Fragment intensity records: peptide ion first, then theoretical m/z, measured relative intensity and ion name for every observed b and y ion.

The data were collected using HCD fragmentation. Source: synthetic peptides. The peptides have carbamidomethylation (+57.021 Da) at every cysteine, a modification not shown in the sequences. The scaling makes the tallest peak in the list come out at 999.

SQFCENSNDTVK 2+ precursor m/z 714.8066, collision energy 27
147.1128	100	y1
216.0979	999	b2
246.1812	50	y2
347.2289	70	y3
363.1663	200	b3
462.2558	40	y4
523.1970	50	b4
533.7271	80	y9²⁺
576.2988	60	y5
607.2614	350	y10²⁺
652.2396	30	b5
663.3308	150	y6
671.2906	20	y11²⁺
766.2825	10	b6
777.3737	260	y7
853.3145	10	b7
906.4163	360	y8
1066.4470	549	y9
1213.5154	819	y10

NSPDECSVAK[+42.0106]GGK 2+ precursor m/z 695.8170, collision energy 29
147.1128	20	y1
202.0822	80	b2
204.1343	20	y2
261.1557	110	y3
431.2613	50	y4
502.2984	80	y5
595.2795	999	y11²⁺
601.3668	30	y6
638.7955	100	y12²⁺
688.3988	90	y7
848.4294	110	y8
977.4720	90	y9
1092.4990	90	y10
1189.5518	220	y11

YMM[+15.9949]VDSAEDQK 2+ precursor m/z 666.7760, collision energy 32
147.1128	120	y1
275.1714	430	y2
295.1111	370	b2
390.1983	290	y3
442.1465	599	b3
519.2409	200	y4
519.7241	130	y9²⁺
541.2149	50	b4
585.2443	160	y10²⁺
590.2780	160	y5
656.2418	30	b5
677.3101	509	y6
792.3370	999	y7
814.3110	20	b7
891.4054	889	y8
1038.4408	599	y9
1169.4813	80	y10

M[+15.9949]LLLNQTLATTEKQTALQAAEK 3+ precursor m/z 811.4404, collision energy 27
147.1128	85	y1
261.1267	595	b2
276.1554	64	y2
347.1925	85	y3
374.2108	808	b3
418.2296	85	y4
487.2949	106	b4
546.2882	64	y5
659.3723	106	y6
709.8779	128	y13²⁺
730.4094	64	y7
745.3965	64	y14²⁺
801.9385	128	y15²⁺
831.4570	106	y8
852.4623	276	y16²⁺
916.4916	255	y17²⁺
959.5156	106	y9
973.5131	914	y18²⁺
1030.0552	999	y19²⁺
1086.5972	829	y20²⁺
1087.6106	383	y10
1143.1392	85	y21²⁺
1216.6532	64	y11
1317.7009	128	y12
1489.7856	149	y14

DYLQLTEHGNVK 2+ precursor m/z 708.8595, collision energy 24
147.1128	190	y1
246.1812	90	y2
279.0975	999	b2
360.2242	50	y3
392.1816	500	b3
417.2456	250	y4
449.2431	30	y8²⁺
513.2723	400	y9²⁺
520.2402	330	b4
554.3045	290	y5
569.8144	979	y10²⁺
586.2725	30	b10²⁺
633.3243	200	b5
635.8068	30	b11²⁺
651.3461	350	y11²⁺
683.3471	270	y6
734.3719	60	b6
784.3948	919	y7
863.4146	10	b7
897.4789	809	y8
1000.4734	80	b8
1025.5375	490	y9
1057.4949	30	b9
1138.6215	130	y10
1171.5378	90	b10
1270.6062	150	b11

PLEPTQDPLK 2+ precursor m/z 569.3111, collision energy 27
147.1128	50	y1
211.1441	509	b2
260.1969	10	y2
340.1867	509	b3
357.2496	280	y3
399.7214	60	y7²⁺
464.2427	10	y8²⁺
472.2766	40	y4
600.3351	20	y5
701.3828	40	y6
781.3727	160	b7
798.4356	999	y7
927.4782	529	y8
991.5095	20	b9
1040.5623	160	y9

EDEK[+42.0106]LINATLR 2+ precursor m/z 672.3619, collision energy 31
175.1190	90	y1
245.0768	70	b2
288.2030	50	y2
374.1194	20	b3
389.2507	110	y3
460.2878	170	y4
485.8058	40	y8²⁺
544.2249	110	b4
574.3307	769	y5
585.3061	30	b10²⁺
657.3090	50	b5
687.4148	999	y6
800.4988	849	y7
970.6044	200	y8
1099.6470	60	y9

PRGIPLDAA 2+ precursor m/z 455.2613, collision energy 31
161.0921	270	y2
212.6370	20	b4²⁺
254.1611	50	b2
261.1634	390	b5²⁺
276.1190	20	y3
311.1826	40	b3
317.7054	50	b6²⁺
375.2189	290	b7²⁺
410.7374	30	b8²⁺
424.2667	549	b4
486.2558	50	y5
521.3195	20	b5
634.4035	220	b6
749.4304	999	b7
820.4676	70	b8

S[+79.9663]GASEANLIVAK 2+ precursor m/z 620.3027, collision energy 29
147.1128	90	y1
218.1499	190	y2
225.0271	100	b2
296.0642	300	b3
317.2183	240	y3
383.0963	30	b4
430.3024	110	y4
472.7742	20	y9²⁺
543.3865	40	y5
657.4294	130	y6
728.4665	340	y7
810.3029	20	b8
857.5091	220	y8
944.5411	999	y9
1015.5782	30	y10
1072.5997	20	y11

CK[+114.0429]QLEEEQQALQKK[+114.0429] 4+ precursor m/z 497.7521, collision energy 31
261.1557	549	y1
266.1208	160	b3²⁺
315.7003	50	y4²⁺
322.6629	130	b4²⁺
387.1842	190	b5²⁺
389.2507	879	y2
403.1758	370	b2
415.2481	50	y6²⁺
451.7055	150	b6²⁺
479.2774	110	y7²⁺
516.2267	210	b7²⁺
517.3093	669	y3
531.2344	919	b3
543.7988	80	y8²⁺
580.2560	200	b8²⁺
608.3200	140	y9²⁺
630.3933	999	y4
644.3185	669	b4
672.8413	90	y10²⁺
679.8039	60	b10²⁺
701.4304	799	y5
773.3610	430	b5
829.4890	220	y6
902.4036	320	b6
1031.4463	110	b7
1159.5048	50	b8

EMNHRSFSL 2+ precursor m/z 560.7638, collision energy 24
132.1019	105	y1
219.1339	315	y2
261.0904	158	b2
373.7008	105	y6²⁺
430.7223	526	y7²⁺
451.7005	421	b7²⁺
495.2165	999	b8²⁺
496.2426	263	y8²⁺
512.1922	105	b4
609.3355	263	y5
668.2933	105	b5
746.3944	368	y6
755.3253	53	b6
860.4373	526	y7
902.3937	210	b7

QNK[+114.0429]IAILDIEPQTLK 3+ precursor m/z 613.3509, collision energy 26
147.1128	40	y1
243.1088	10	b2
260.1969	20	y2
293.6816	50	y5²⁺
335.1876	40	b5²⁺
361.2445	50	y3
391.7296	130	b6²⁺
414.7449	60	y7²⁺
448.2716	80	b7²⁺
472.2584	30	y8²⁺
485.2467	20	b3
489.3031	10	y4
505.7851	240	b8²⁺
528.8004	100	y9²⁺
562.3271	50	b9²⁺
585.3425	40	y10²⁺
586.3559	999	y5
598.3307	70	b4
626.8484	30	b10²⁺
669.3679	170	b5
715.3985	549	y6
782.4519	370	b6
789.9279	20	b13²⁺
828.4825	400	y7
855.4935	10	y14²⁺
895.5359	40	b7
943.5095	909	y8
1010.5629	160	b8
1056.5935	310	y9
1169.6776	30	y10
1252.6896	10	b10